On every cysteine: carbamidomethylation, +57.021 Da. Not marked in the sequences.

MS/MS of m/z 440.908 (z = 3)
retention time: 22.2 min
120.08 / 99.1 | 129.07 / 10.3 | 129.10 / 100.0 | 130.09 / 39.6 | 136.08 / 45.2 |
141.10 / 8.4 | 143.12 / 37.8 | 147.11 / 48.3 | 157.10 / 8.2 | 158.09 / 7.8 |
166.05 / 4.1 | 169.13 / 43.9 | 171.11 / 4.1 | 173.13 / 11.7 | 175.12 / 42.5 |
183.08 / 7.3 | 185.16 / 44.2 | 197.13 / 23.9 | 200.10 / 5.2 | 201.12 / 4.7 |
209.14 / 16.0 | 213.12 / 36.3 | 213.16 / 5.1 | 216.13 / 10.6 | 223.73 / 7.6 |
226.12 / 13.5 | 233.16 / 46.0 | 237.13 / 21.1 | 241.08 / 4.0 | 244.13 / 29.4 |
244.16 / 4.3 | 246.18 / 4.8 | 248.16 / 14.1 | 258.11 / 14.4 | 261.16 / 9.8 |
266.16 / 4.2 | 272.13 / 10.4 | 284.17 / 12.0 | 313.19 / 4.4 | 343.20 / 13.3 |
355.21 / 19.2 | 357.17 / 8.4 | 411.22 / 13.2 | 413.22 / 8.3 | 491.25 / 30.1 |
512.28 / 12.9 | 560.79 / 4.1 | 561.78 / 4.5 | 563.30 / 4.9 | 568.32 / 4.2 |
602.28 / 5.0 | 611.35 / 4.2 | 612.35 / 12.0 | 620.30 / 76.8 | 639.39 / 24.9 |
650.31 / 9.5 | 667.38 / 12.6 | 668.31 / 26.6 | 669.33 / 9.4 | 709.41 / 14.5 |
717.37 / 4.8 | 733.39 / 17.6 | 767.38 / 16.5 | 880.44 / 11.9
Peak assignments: 147.11 -> y1, 246.18 -> y2, 717.37 -> y6, 880.44 -> y7, 313.19 -> b3, 157.10 -> b3++, 129.10 -> y1-H2O, 130.09 -> y1-NH3, 343.20 -> y3-NH3, 136.08 -> Y immonium
ID: KPSKYDLENVK
Est. probability: 90%
Modifications: none
Formula: C59H97N15O19
Share of listed intensity explained: 23%
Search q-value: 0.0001
From protein: Zinc finger protein castor homolog 1 (Casz1, Q9CWL2)
Position in protein: 334-344
Stretches of unproven order: K1-S3, D6-N9

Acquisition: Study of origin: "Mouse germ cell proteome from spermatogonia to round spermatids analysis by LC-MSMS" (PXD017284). Taxonomy: Mus musculus. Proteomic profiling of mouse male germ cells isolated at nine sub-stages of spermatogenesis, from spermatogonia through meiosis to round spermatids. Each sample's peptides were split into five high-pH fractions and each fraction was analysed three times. Experimental condition: material: male germ cells; fraction: fraction 2. Proteins were cut into peptides with trypsin. Instrument = Q Exactive HF; fragmentation = HCD.